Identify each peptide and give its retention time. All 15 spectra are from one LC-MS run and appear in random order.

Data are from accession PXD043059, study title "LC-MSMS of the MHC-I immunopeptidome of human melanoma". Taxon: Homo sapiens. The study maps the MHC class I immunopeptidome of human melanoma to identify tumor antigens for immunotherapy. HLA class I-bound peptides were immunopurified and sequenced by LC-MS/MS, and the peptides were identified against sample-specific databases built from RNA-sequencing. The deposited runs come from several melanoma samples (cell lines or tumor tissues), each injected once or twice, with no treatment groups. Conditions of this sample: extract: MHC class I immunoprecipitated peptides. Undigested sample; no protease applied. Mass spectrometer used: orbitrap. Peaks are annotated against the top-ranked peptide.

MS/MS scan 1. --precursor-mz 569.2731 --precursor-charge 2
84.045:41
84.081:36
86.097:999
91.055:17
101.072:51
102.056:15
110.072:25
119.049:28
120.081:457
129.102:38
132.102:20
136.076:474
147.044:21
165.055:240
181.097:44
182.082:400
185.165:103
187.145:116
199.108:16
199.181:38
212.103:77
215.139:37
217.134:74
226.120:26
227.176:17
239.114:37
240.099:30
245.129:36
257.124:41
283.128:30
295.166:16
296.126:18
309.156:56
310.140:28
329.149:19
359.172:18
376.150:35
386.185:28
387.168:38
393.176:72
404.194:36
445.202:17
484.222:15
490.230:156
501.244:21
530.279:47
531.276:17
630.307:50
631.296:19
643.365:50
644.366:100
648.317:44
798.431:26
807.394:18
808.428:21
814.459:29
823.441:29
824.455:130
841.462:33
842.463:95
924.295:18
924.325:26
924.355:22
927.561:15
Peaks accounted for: 84.045: Q-NH3 immonium | 101.072: a1 | 120.081: F immonium | 136.076: Y immonium | 182.082: y1 | 212.103: PN internal | 217.134: FP-CO internal | 239.114: b2-H2O | 240.099: b2-NH3 | 245.129: FP internal | 257.124: b2 | 296.126: y2 | 309.156: PPN internal | 376.150: y3-NH3 | 386.185: b3-H2O | 387.168: b3-NH3 | 393.176: y3 | 404.194: b3 | 484.222: b4-NH3 | 490.230: y4 | 501.244: b4 | 630.307: b5-H2O | 631.296: b5-NH3 | 648.317: b5
Top candidate: QQFPFPPNY, secure
Eluted at 89.7 min

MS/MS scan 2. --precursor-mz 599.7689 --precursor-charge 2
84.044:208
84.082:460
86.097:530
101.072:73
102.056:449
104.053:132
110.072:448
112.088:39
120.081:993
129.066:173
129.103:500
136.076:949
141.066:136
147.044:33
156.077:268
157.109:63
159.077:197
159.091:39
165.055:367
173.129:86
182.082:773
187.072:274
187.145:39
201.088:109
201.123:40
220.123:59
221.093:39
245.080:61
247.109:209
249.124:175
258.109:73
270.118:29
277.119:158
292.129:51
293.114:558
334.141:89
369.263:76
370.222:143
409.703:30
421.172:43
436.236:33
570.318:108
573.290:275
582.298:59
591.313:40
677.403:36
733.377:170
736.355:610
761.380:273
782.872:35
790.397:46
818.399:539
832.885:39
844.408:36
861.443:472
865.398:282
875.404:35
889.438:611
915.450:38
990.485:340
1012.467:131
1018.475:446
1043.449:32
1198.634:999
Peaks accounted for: 84.044: E-H2O immonium | 102.056: E immonium | 110.072: H immonium | 112.088: R-NH3 immonium | 120.081: F immonium | 136.076: Y immonium | 156.077: y1 | 159.077: a2 | 187.072: b2 | 270.118: y2 | 334.141: b3 | 573.290: y4 | 736.355: y5 | 865.398: y6 | 1012.467: y7
Top candidate: GEFEYFRNH, secure
Eluted at 53.5 min

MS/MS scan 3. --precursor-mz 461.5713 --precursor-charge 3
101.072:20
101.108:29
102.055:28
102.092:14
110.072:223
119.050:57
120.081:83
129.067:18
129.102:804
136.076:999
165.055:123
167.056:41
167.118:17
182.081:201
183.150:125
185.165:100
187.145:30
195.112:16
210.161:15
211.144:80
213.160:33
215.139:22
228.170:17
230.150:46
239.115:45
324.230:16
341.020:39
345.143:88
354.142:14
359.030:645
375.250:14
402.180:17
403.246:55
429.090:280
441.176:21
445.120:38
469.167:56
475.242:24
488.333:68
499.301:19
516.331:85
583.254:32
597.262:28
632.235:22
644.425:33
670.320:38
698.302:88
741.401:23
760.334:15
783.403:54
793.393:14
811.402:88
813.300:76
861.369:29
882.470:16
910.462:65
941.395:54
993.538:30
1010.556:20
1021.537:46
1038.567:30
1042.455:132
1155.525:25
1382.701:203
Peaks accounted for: 101.108: a1 | 110.072: H immonium | 136.076: Y immonium | 182.081: y1 | 210.161: b2-H2O | 211.144: b2-NH3 | 228.170: b2 | 324.230: b3-NH3 | 345.143: y2 | 354.142: DTH internal | 402.180: THY internal | 469.167: DDTH internal | 583.254: y4 | 813.300: y6 | 941.395: y7 | 1010.556: a9 | 1021.537: b9-NH3 | 1038.567: b9 | 1042.455: y8 | 1155.525: y9 | 1382.701: p
Top candidate: KVITKDDTHYY, secure
Eluted at 33.4 min

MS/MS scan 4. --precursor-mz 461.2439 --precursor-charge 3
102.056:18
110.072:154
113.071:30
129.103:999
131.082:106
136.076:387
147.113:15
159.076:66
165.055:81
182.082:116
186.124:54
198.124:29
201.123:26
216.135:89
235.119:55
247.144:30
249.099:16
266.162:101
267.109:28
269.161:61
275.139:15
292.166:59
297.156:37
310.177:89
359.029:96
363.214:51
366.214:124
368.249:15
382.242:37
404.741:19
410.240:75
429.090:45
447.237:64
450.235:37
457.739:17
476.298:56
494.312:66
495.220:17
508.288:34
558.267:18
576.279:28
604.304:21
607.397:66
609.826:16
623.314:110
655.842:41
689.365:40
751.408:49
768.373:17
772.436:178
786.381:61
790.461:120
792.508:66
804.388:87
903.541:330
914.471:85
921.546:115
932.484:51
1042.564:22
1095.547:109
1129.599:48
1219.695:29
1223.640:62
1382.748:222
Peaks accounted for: 102.056: E immonium | 110.072: H immonium | 131.082: a2 | 136.076: Y immonium | 159.076: b2 | 182.082: y1 | 269.161: b3-H2O | 292.166: y2-H2O | 310.177: y2 | 447.237: y3 | 450.235: b4 | 457.739: y7-H2O 2+ | 495.220: DLEH internal | 508.288: LEHK internal | 558.267: y4-H2O | 576.279: y4 | 655.842: y10 2+ | 689.365: y5 | 786.381: y6-H2O | 804.388: y6 | 914.471: y7-H2O | 932.484: y7 | 1095.547: y8 | 1223.640: y9
Top candidate: ASKYKDLEHKY, secure
Eluted at 27.1 min

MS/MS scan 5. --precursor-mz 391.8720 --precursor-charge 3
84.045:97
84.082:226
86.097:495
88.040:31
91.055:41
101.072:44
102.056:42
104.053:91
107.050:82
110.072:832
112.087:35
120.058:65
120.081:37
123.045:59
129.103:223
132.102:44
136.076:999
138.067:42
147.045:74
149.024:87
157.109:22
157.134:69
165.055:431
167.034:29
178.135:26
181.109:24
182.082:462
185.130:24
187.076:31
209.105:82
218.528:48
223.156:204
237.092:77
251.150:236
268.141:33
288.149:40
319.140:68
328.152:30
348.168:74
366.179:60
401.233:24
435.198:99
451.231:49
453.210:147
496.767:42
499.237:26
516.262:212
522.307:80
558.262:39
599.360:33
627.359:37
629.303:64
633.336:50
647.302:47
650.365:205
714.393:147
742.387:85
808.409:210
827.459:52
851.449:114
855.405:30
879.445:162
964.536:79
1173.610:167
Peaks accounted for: 84.045: Q-NH3 immonium | 86.097: L/I immonium | 88.040: D immonium | 101.072: Q immonium | 110.072: H immonium | 112.087: R-NH3 immonium | 136.076: Y immonium | 157.134: AL-CO internal | 182.082: y1 | 185.130: AL internal | 223.156: a2 | 251.150: b2 | 348.168: b3-H2O | 366.179: b3 | 435.198: b4-H2O | 453.210: b4 | 496.767: b9 2+ | 522.307: y4 | 633.336: y5-NH3 | 650.365: y5 | 808.409: b7 | 851.449: a8 | 879.445: b8 | 1173.610: p
Top candidate: HLDSAQRALY, secure
Probable second peptide in the scan: RMIDMHAHY (3+, m/z 391.85): 288.149: b2 | 319.140: y2 | 401.233: b3 | 516.262: b4 | 647.302: b5 | 855.405: b7
Eluted at 41.5 min

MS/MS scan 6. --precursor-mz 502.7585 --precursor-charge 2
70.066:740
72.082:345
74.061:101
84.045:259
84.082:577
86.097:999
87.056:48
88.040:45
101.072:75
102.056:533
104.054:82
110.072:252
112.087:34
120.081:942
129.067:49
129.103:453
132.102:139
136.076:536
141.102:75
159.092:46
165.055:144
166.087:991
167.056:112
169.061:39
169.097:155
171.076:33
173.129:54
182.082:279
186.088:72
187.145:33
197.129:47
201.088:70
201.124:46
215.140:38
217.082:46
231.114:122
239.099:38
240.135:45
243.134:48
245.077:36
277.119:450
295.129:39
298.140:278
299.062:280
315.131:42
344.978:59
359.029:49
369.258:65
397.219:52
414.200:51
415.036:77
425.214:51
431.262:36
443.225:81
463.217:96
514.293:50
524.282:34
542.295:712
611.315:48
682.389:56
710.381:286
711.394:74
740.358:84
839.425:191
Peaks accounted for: 70.066: P immonium | 72.082: V immonium | 84.045: E-H2O immonium | 84.082: K-NH3 immonium | 88.040: D immonium | 101.072: Q immonium | 102.056: E immonium | 120.081: F immonium | 141.102: PA-CO internal | 166.087: y1 | 169.097: PA internal | 197.129: VP internal | 201.088: AE internal | 240.135: b2-NH3 | 277.119: y2-H2O | 295.129: y2 | 298.140: PAE internal | 315.131: QAD internal | 414.200: QADV internal | 425.214: b4-H2O | 443.225: b4 | 463.217: y4 | 524.282: b5-H2O | 542.295: b5 | 682.389: a7 | 710.381: b7 | 839.425: b8
Top candidate: KQADVPAEF, secure
Eluted at 53.4 min

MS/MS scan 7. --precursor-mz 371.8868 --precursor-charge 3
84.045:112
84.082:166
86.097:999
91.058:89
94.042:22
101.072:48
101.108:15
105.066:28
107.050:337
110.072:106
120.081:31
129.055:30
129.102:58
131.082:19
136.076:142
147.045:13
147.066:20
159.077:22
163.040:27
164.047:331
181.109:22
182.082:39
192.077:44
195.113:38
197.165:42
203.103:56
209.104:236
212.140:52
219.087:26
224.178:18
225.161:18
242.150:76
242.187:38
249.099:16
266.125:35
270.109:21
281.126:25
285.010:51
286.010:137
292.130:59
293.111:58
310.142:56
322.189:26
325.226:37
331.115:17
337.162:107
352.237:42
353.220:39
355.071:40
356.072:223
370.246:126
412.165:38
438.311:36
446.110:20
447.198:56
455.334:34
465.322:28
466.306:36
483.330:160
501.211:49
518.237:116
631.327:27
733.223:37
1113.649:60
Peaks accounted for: 84.045: Q-NH3 immonium | 84.082: K-NH3 immonium | 86.097: L/I immonium | 101.072: Q immonium | 101.108: a1 | 110.072: H immonium | 136.076: Y immonium | 181.109: AH-CO internal | 182.082: y1 | 209.104: AH internal | 224.178: b2-H2O | 225.161: b2-NH3 | 242.150: LQ internal | 242.187: b2 | 266.125: HQ internal | 292.130: y2-H2O | 293.111: y2-NH3 | 310.142: y2 | 322.189: LAH internal | 325.226: b6-H2O 2+ | 337.162: AHQ internal | 352.237: b3-H2O | 353.220: b3-NH3 | 370.246: b3 | 447.198: y3 | 455.334: a4 | 465.322: b4-H2O | 466.306: b4-NH3 | 483.330: b4 | 501.211: y4-NH3 | 518.237: y4 | 631.327: y5 | 1113.649: p
Top candidate: KLQLLAHQY, secure
Eluted at 56.1 min

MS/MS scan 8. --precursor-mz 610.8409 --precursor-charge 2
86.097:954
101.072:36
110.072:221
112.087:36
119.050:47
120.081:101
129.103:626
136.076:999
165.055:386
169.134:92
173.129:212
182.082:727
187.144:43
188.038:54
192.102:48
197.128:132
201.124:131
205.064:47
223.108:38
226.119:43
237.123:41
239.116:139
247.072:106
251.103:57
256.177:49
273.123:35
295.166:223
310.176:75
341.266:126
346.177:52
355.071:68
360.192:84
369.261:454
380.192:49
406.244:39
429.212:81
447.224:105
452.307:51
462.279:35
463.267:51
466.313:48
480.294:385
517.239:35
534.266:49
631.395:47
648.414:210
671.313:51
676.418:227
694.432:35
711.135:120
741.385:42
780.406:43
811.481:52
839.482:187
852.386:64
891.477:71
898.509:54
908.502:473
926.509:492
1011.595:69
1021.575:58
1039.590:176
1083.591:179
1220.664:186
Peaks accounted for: 86.097: L/I immonium | 110.072: H immonium | 136.076: Y immonium | 169.134: PV-CO internal | 173.129: SL-CO internal | 182.082: y1 | 197.128: PV internal | 201.124: SL internal | 223.108: YS-CO internal | 239.116: TH internal | 251.103: YS internal | 295.166: y2 | 360.192: PVY internal | 447.224: PVYS internal | 462.279: b4-H2O | 463.267: b4-NH3 | 480.294: b4 | 676.418: b6 | 741.385: y6 | 811.481: a7 | 839.482: b7 | 908.502: b8-H2O | 926.509: b8 | 1011.595: a9 | 1021.575: b9-H2O | 1039.590: b9 | 1220.664: p
Top candidate: KITHPVYSLY, secure
Eluted at 56.4 min

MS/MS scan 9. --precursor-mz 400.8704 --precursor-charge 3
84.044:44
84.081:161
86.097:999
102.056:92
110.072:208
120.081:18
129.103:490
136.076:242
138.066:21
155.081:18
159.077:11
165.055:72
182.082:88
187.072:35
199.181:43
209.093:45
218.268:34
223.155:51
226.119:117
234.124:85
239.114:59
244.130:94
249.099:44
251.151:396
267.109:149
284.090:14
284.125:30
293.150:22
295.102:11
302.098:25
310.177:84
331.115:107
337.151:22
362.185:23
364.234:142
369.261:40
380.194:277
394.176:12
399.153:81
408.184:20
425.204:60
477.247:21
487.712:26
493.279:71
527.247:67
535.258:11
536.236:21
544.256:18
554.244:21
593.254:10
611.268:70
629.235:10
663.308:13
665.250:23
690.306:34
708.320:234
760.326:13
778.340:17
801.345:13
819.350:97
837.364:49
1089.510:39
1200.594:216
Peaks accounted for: 84.044: E-H2O immonium | 84.081: K-NH3 immonium | 86.097: L/I immonium | 102.056: E immonium | 110.072: H immonium | 136.076: Y immonium | 155.081: PG internal | 159.077: GE-CO internal | 182.082: y1 | 187.072: GE internal | 199.181: a2 | 223.155: LH-CO internal | 239.114: HE-CO internal | 244.130: DK internal | 249.099: HE-H2O internal | 251.151: LH internal | 267.109: HE internal | 284.090: GED-H2O internal | 284.125: EPG internal | 293.150: y2-NH3 | 302.098: GED internal | 310.177: y2 | 362.185: LHE-H2O internal | 364.234: b3 | 380.194: LHE internal | 399.153: PGED internal | 425.204: y3 | 477.247: LHEP internal | 487.712: y8 2+ | 493.279: b4 | 527.247: PGEDK internal | 535.258: y9-H2O 2+ | 536.236: y4-H2O | 544.256: y9 2+ | 554.244: y4 | 593.254: y5-H2O | 611.268: y5 | 690.306: y6-H2O | 708.320: y6 | 819.350: y7-H2O | 837.364: y7 | 1200.594: p
Top candidate: ILHEPGEDKY, secure
Eluted at 38.1 min

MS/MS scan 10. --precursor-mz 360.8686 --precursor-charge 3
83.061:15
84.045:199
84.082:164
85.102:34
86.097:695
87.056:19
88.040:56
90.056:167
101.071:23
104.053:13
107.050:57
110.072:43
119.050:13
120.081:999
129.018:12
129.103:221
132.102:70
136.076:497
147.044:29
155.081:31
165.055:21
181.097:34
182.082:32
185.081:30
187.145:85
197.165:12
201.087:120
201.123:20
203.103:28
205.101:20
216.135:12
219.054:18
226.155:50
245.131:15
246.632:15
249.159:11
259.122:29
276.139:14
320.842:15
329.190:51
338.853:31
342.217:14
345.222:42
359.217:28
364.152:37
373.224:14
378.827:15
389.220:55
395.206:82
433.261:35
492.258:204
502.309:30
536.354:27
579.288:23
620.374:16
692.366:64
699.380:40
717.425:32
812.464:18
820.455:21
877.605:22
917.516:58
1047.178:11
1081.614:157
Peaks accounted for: 84.082: K-NH3 immonium | 86.097: L/I immonium | 104.053: M immonium | 136.076: Y immonium | 182.082: y1 | 246.632: y4 2+ | 276.139: b2 | 389.220: b3 | 395.206: y3 | 492.258: y4 | 502.309: b4 | 579.288: y5 | 692.366: y6
Top candidate: KM(ox)IISPGRY, secure
Eluted at 41.4 min

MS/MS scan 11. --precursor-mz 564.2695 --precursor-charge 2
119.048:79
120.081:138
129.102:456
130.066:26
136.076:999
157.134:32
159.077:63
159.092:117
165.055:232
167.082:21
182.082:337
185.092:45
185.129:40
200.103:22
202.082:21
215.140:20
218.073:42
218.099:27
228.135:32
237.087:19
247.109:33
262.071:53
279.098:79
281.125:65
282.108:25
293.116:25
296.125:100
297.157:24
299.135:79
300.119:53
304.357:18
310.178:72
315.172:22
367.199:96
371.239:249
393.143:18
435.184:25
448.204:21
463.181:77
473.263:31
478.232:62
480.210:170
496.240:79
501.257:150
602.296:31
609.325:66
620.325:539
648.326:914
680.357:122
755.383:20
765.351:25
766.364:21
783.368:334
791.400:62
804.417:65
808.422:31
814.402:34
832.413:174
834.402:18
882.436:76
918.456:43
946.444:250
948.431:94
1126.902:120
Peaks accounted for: 120.081: F immonium | 136.076: Y immonium | 159.077: TG internal | 159.092: W immonium | 167.082: PS-H2O internal | 182.082: y1 | 185.092: PS internal | 202.082: SN internal | 279.098: y2-NH3 | 281.125: PSN-H2O internal | 296.125: y2 | 299.135: PSN internal | 463.181: y4-NH3 | 473.263: a4 | 480.210: y4 | 501.257: b4 | 648.326: b5 | 804.417: a7 | 814.402: b7-H2O | 832.413: b7 | 918.456: a8 | 946.444: b8
Top candidate: RTGWFPSNY, secure
Eluted at 71.0 min

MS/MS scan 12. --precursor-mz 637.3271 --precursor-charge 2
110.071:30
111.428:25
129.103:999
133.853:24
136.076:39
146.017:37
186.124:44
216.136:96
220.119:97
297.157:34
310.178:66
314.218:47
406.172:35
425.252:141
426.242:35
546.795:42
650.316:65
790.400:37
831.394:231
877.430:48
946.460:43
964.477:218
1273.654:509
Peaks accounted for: 136.076: Y immonium | 186.124: b2 | 310.178: y2 | 314.218: b3 | 425.252: b4-H2O | 426.242: b4-NH3 | 546.795: b10 2+ | 650.316: PYSSSK internal | 790.400: b7 | 831.394: y7 | 877.430: b8 | 946.460: b9-H2O | 964.477: b9 | 1273.654: p
Top candidate: KGKEPYSSSKY, secure
Eluted at 20.9 min

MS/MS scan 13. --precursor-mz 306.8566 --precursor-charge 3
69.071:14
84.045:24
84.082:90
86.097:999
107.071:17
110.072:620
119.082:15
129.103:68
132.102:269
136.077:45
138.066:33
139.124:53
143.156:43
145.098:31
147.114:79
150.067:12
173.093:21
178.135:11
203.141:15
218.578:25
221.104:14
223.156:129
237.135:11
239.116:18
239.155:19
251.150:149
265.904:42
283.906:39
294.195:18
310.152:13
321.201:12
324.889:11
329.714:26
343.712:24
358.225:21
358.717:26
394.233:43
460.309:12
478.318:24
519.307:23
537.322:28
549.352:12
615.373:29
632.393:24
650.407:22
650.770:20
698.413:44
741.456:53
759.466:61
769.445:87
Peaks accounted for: 84.082: K-NH3 immonium | 86.097: L/I immonium | 110.072: H immonium | 132.102: y1 | 145.098: TA-CO internal | 173.093: TA internal | 203.141: y2 | 221.104: HT-H2O internal | 223.156: a2 | 237.135: VH internal | 239.116: HT internal | 251.150: b2 | 310.152: HTA internal | 358.717: b6 2+ | 394.233: b7 2+ | 460.309: b4-H2O | 478.318: b4 | 615.373: b5 | 650.407: y6-H2O | 698.413: b6-H2O | 769.445: b7-H2O
Top candidate: HLKVHTAL, secure
Eluted at 32.9 min

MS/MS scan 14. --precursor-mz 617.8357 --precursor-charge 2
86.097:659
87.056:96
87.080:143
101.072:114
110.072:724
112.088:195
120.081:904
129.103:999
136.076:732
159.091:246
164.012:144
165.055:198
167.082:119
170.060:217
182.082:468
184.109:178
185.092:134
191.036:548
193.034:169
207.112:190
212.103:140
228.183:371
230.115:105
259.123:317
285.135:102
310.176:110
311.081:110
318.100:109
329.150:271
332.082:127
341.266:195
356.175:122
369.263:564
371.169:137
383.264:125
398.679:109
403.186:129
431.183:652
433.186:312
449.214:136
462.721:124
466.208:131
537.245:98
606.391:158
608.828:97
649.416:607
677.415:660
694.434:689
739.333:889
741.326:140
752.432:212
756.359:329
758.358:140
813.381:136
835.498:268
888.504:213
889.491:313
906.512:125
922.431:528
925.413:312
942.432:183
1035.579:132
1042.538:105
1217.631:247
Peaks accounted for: 86.097: L/I immonium | 101.072: a1 | 110.072: H immonium | 120.081: F immonium | 136.076: Y immonium | 182.082: y1 | 212.103: b2-H2O | 230.115: b2 | 329.150: y2 | 466.208: y3 | 537.245: y4 | 608.828: p-H2O 2+ | 752.432: b8-NH3 | 888.504: b9-H2O | 889.491: b9-NH3 | 906.512: b9 | 1035.579: b10-H2O
Top candidate: QTAGKVLAHFY, secure
Eluted at 58.2 min

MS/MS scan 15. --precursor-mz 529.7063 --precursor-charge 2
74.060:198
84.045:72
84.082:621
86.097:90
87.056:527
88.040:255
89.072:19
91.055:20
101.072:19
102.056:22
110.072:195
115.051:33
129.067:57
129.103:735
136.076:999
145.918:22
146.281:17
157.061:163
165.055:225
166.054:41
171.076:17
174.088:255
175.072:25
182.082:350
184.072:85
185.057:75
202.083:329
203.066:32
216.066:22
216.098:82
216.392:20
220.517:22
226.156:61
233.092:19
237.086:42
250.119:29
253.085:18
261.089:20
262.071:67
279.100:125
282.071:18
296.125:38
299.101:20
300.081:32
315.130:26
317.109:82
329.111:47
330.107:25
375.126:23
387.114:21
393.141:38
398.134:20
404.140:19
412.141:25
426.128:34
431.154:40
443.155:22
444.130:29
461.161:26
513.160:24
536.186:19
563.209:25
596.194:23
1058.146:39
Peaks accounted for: 74.060: T immonium | 87.056: a1 | 88.040: D immonium | 136.076: Y immonium | 174.088: a2 | 175.072: SD-CO internal | 182.082: y1 | 184.072: b2-H2O | 185.057: b2-NH3 | 202.083: b2 | 203.066: SD internal | 216.098: TN internal | 279.100: y2-NH3 | 296.125: y2 | 299.101: b3-H2O | 300.081: b3-NH3 | 317.109: b3 | 387.114: b4-NH3 | 393.141: y3-NH3 | 404.140: b4 | 443.155: b5-H2O | 444.130: b5-NH3 | 461.161: b5
Top candidate: NSDSGSTNNY, secure
Eluted at 20.8 min